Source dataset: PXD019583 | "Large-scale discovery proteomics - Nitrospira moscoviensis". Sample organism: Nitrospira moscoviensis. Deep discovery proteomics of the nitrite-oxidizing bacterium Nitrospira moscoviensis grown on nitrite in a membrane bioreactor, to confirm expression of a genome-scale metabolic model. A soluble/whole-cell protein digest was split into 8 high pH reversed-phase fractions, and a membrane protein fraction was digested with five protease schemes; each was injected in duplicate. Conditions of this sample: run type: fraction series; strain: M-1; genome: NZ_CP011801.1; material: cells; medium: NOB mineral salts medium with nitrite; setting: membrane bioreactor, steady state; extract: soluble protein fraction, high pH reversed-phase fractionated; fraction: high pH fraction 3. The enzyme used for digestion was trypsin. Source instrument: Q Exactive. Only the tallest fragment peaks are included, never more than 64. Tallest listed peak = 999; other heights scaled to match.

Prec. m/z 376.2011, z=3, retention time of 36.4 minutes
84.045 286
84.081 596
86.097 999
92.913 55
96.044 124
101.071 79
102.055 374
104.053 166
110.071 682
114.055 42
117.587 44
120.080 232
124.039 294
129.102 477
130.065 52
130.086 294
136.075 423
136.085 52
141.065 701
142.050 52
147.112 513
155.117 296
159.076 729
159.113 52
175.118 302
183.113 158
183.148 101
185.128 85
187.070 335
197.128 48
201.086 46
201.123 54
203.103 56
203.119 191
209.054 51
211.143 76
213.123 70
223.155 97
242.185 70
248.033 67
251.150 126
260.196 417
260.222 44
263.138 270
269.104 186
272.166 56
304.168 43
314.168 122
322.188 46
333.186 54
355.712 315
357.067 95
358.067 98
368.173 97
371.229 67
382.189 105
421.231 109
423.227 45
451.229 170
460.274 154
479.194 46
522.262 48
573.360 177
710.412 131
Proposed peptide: GEVMHLAELK (firm, 99%)
Modified residues: none
Elemental formula: C49H83N13O15S
Calculated mass: 1125.5852 Da
Intensity explained: 64%
Bonds covered: 7 of 9
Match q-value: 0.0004
Source protein: Transcription termination factor Rho (rho, A0A0K2G8R5)
Protein's organism: Nitrospira moscoviensis
Precursor neutral mass: 1125.581 Da
Stretches of unproven order: G1-E2, A7-E8
Peak labels: 84.045 (imm E-H2O) | 84.081 (imm K-NH3) | 86.097 (imm L/I) | 102.055 (imm E) | 104.053 (imm M) | 110.071 (imm H) | 129.102 (y1-H2O) | 130.086 (y1-NH3) | 147.112 (y1) | 159.076 (a2) | 185.128 (int(LA)) | 187.070 (b2) | 201.086 (int(AE)) | 223.155 (int(HL-CO)) | 242.185 (y2-H2O) | 251.150 (int(HL)) | 260.196 (y2) | 269.104 (int(MH)) | 314.168 (int(LAE)) | 322.188 (int(HLA)) | 355.712 (y6++) | 368.173 (int(VMH)) | 371.229 (y3-H2O) | 382.189 (int(MHL)) | 421.231 (y7++) | 451.229 (int(HLAE)) | 460.274 (y4) | 573.360 (y5) | 710.412 (y6)